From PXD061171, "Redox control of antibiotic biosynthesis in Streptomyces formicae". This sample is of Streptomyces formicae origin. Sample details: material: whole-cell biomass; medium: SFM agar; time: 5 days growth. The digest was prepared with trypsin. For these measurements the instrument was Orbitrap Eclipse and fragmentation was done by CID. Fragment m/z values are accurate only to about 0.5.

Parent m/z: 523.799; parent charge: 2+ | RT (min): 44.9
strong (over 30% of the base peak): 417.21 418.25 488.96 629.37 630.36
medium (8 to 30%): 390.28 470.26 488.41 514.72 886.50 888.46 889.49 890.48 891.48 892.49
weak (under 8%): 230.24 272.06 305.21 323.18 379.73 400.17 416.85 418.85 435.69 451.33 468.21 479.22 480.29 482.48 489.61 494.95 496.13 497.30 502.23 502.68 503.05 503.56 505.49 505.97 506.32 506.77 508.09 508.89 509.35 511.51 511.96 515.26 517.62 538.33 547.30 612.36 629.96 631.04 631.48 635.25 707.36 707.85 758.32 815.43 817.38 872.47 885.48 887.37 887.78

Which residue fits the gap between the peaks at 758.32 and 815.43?
Peak-to-peak difference 57.11; matches glycine (G), residue mass 57.02.

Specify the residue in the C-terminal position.
That is arginine (R).

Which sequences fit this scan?
[+304.2071]-IPDGAGGR
Posterior probability: 99%

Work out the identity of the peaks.
- 417.21: y(5)
- 629.37: y(7)
- 630.36: b(3)
- 758.32: b(5)
- 815.43: b(6)
- 872.47: b(7)
- 400.17: y(5)-NH3
- 497.30: b(2)-H2O
- 612.36: b(3)-H2O
- 390.28: a(1)
- 514.72: p-H2O 2+

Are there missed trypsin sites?
None present.

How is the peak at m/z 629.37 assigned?
It is y(7) at m/z 629.37: the last 7 residues (PDGAGGR), charge 1+.

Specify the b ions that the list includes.
b3, b5, b6 and b7.

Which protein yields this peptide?
Salicylate hydroxylase (KY5_6593c, A0A291QIS9), residues 215 to 222.